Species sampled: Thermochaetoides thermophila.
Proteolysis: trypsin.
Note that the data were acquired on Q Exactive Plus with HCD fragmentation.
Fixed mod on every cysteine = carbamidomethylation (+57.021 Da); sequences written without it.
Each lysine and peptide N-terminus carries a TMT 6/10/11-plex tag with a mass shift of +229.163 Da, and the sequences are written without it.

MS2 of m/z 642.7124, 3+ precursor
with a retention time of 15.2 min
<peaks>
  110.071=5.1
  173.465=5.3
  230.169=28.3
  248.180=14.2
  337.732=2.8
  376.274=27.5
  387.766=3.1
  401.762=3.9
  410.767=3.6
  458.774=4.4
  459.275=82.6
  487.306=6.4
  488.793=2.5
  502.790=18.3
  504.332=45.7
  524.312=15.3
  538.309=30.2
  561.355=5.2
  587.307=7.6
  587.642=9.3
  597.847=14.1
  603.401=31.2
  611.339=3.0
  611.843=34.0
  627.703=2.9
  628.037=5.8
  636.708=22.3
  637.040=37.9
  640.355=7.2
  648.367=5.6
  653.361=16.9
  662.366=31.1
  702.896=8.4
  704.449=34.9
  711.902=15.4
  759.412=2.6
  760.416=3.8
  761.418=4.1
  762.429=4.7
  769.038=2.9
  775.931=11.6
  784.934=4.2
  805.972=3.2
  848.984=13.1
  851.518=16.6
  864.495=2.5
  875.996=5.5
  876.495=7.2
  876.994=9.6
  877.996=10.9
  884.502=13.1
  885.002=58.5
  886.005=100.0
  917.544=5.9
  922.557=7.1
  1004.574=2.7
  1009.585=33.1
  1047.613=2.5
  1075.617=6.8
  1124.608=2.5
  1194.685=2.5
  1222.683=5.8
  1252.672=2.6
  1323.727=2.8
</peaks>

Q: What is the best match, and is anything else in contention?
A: SKQDSAFTVQK
Conf.: very strong

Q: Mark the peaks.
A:
376.274 → y_1
504.332 → y_2
603.401 → y_3
704.449 → y_4
851.518 → y_5
922.557 → y_6
1009.585 → y_7
1124.608 → y_8
1252.672 → y_9
337.732 → b_2(2+)
401.762 → b_3(2+)
917.544 → b_4
459.275 → b_4(2+)
1004.574 → b_5
502.790 → b_5(2+)
1075.617 → b_6
538.309 → b_6(2+)
1222.683 → b_7
611.843 → b_7(2+)
1323.727 → b_8
662.366 → b_8(2+)
711.902 → b_9(2+)
775.931 → b_10(2+)
487.306 → y_2-NH3
653.361 → b_8-H2O(2+)
702.896 → b_9-H2O(2+)
1047.613 → a_6
1194.685 → a_7
636.708 → precursor-H2O(3+)
637.040 → precursor-NH3(3+)
230.169 → intact tag

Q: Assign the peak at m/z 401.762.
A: m/z 401.762: b_3(2+), the first 3 residues (SKQ), charge 2+.

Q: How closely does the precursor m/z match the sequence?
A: Theoretical m/z = 642.7136, thus error = -1.9 ppm.

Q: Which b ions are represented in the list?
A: b2, b3, b4, b5, b6, b7, b8, b9 and b10.

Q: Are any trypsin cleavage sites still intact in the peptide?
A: After K2; 1 in total.